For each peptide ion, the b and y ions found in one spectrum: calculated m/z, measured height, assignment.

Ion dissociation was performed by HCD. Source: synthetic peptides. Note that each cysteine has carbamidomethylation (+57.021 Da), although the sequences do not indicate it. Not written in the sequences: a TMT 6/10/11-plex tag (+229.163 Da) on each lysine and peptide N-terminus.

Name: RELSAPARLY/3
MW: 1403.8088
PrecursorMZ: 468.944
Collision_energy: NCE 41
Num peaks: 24
182.081 13 y1
193.639 23 b1(2+)
258.161 20 b2(2+)
295.165 7 y2
310.182 13 y5(2+)
314.703 5 b3(2+)
358.219 22 b4(2+)
386.271 6 b1
393.737 55 b5(2+)
442.264 35 b6(2+)
451.266 8 y3
477.782 31 b7(2+)
515.314 4 b2
522.303 37 y4
612.375 9 b9(2+)
619.356 100 y5
628.398 3 b3
690.393 25 y6
715.430 12 b4
777.425 27 y7
786.467 21 b5
890.509 12 y8
954.557 5 b7
1019.552 7 y9

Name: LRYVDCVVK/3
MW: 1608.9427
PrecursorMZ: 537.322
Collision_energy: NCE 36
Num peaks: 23
238.176 1 y2(2+)
250.181 9 b2(2+)
331.713 3 b3(2+)
343.254 2 b1
376.276 36 y1
381.247 3 b4(2+)
438.761 100 b5(2+)
475.344 50 y2
499.355 1 b2
518.776 21 b6(2+)
568.310 11 b7(2+)
574.413 14 y3
617.844 8 b8(2+)
634.355 1 y8(2+)
734.443 37 y4
761.487 1 b4
849.470 6 y5
876.514 9 b5
948.539 2 y6
1036.545 3 b6
1111.602 2 y7
1135.613 4 b7
1234.682 4 b8

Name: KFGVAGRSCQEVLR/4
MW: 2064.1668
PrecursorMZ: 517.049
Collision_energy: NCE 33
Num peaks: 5
175.119 2 y1
517.294 100 b10(3+)
560.308 2 b11(3+)
593.331 2 b12(3+)
631.026 2 b13(3+)

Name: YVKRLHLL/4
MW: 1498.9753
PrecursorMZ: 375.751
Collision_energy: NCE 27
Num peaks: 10
132.102 6 y1
245.186 3 y2
335.892 4 b4(3+)
373.587 2 b5(3+)
393.234 1 b1
419.273 100 b6(3+)
425.284 3 b3(2+)
456.968 25 b7(3+)
559.876 3 b5(2+)
628.406 3 b6(2+)

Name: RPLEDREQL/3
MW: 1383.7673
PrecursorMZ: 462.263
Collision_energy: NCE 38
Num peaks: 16
132.102 23 y1
193.639 30 b1(2+)
260.160 3 y2
298.708 5 b3(2+)
363.229 19 b4(2+)
386.271 9 b1
420.742 100 b5(2+)
498.793 4 b6(2+)
500.259 4 y8(2+)
545.304 20 y4
563.314 40 b7(2+)
660.331 18 y5
789.374 17 y6
840.478 4 b5
902.458 4 y7
999.511 15 y8

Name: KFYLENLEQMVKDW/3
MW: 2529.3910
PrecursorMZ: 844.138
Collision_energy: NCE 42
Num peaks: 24
205.097 2 y1
294.218 16 b1(2+)
320.124 1 y2
367.752 34 b2(2+)
449.284 72 b3(2+)
505.826 37 b4(2+)
570.347 80 b5(2+)
587.428 23 b1
627.368 100 b6(2+)
677.382 33 y3
683.910 15 b7(2+)
734.497 10 b2
748.432 22 b8(2+)
776.450 19 y4
812.461 9 b9(2+)
897.560 13 b3
907.491 12 y5
1010.644 7 b4
1035.549 7 y6
1139.687 9 b5
1164.592 5 y7
1253.729 9 b6
1277.676 2 y8
1495.856 2 b8

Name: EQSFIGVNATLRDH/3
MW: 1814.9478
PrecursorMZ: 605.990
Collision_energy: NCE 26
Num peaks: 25
156.077 28 y1
271.104 5 y2
321.172 6 y5(2+)
356.690 9 y6(2+)
413.712 41 y7(2+)
427.205 10 y3
463.246 14 y8(2+)
487.271 6 b2
491.757 27 y9(2+)
540.289 20 y4
548.299 8 y10(2+)
574.303 32 b3
641.337 44 y5
712.374 39 y6
721.372 100 b4
773.433 8 b12(2+)
826.417 86 y7
830.946 29 b13(2+)
834.456 40 b5
891.477 92 b6
925.485 10 y8
982.506 40 y9
990.546 18 b7
1095.591 4 y10
1104.589 4 b8

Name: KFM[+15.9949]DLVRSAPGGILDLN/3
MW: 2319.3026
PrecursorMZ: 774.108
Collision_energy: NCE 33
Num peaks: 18
133.061 50 y1
246.145 32 y2
294.218 6 b1(2+)
361.172 6 y3
474.256 3 y4
498.783 18 b4(2+)
662.883 6 y13(2+)
682.910 3 b7(2+)
726.426 6 b8(2+)
761.944 9 b9(2+)
838.982 3 b11(2+)
867.492 32 b12(2+)
924.034 50 b13(2+)
980.576 24 b14(2+)
996.559 6 b4
1038.090 100 b15(2+)
1094.632 9 b16(2+)
1324.758 6 y13

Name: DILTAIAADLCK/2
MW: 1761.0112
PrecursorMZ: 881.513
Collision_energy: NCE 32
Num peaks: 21
345.197 65 b1
376.276 81 y1
458.281 85 b2
536.306 34 y2
571.365 80 b3
649.390 100 y3
672.413 57 b4
743.450 81 b5
764.417 40 y4
835.455 51 y5
856.534 77 b6
906.492 99 y6
927.571 48 b7
998.608 20 b8
1019.576 44 y7
1090.613 43 y8
1113.635 65 b9
1191.661 59 y9
1226.719 9 b10
1304.745 50 y10
1417.829 17 y11

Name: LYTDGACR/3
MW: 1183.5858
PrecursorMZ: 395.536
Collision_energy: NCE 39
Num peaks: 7
175.119 34 y1
335.150 17 y2
406.187 10 y3
463.208 100 y4
506.318 69 b2
578.235 30 y5
679.283 15 y6

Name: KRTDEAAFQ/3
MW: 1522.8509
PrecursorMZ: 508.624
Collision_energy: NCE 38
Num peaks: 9
147.076 53 y1
294.145 12 y2
372.268 2 b2(2+)
480.306 40 b4(2+)
544.827 40 b5(2+)
580.345 68 b6(2+)
615.864 100 b7(2+)
689.398 18 b8(2+)
1230.721 2 b7

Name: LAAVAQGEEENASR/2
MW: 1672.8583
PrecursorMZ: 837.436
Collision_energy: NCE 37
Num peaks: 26
175.119 36 y1
262.151 9 y2
333.188 10 y3
343.254 85 b1
414.291 79 b2
447.231 35 y4
485.328 100 b3
576.274 25 y5
584.397 65 b4
655.434 37 b5
705.316 20 y6
783.493 20 b6
834.359 3 y7
840.514 7 b7
891.380 18 y8
969.557 11 b8
1019.439 9 y9
1090.476 32 y10
1098.599 6 b9
1189.544 16 y11
1227.642 4 b10
1260.582 18 y12
1331.619 31 y13
1341.685 3 b11
1412.722 1 b12
1499.754 6 b13

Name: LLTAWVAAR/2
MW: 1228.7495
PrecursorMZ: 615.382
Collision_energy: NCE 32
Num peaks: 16
175.119 84 y1
246.156 9 y2
317.193 8 y3
343.254 85 b1
416.262 6 y4
456.338 41 b2
557.386 21 b3
602.341 13 y5
628.423 55 b4
673.378 21 y6
774.426 57 y7
814.502 75 b5
887.510 100 y8
913.571 45 b6
984.608 40 b7
1055.645 38 b8